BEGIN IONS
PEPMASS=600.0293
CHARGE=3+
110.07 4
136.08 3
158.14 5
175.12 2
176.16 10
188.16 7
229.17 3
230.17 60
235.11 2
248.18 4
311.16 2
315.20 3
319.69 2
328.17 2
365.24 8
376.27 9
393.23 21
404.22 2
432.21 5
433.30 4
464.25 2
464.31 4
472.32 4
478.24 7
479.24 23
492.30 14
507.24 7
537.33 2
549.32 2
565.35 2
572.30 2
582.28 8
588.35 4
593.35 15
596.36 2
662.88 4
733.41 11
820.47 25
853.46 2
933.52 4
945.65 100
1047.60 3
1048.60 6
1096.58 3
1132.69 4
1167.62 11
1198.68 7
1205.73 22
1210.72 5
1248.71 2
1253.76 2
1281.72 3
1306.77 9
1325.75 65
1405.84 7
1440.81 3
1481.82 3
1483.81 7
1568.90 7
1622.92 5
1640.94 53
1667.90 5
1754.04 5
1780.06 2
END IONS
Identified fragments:
376.27 y1+
588.35 y3+
1205.73 y6+
1306.77 y7+
1405.84 y8+
393.23 b1+
492.30 b2+
593.35 b3+
853.46 b5+
1210.72 b6+
1325.75 b7+
365.24 a1+
464.31 a2+
565.35 a3+
733.41 internal PYK(tmt)D
136.08 Y immonium
230.17 cleaved tag
Best match: (tmt)-YVTPYK(tmt)DPK(tmt) (confident)
Backbone bonds with an ion: 7 of 8
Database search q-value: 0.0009
Source protein: Acyl-coenzyme A oxidase (NEMVEDRAFT_v1g237514, A7STV6)
Protein positions: 286-294
Precursor neutral mass: 1797.066 Da

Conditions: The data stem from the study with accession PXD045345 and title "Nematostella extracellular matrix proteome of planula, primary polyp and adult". The sample material stems from Nematostella vectensis. Proteins were proteolysed with trypsin. MS instrument: Q Exactive.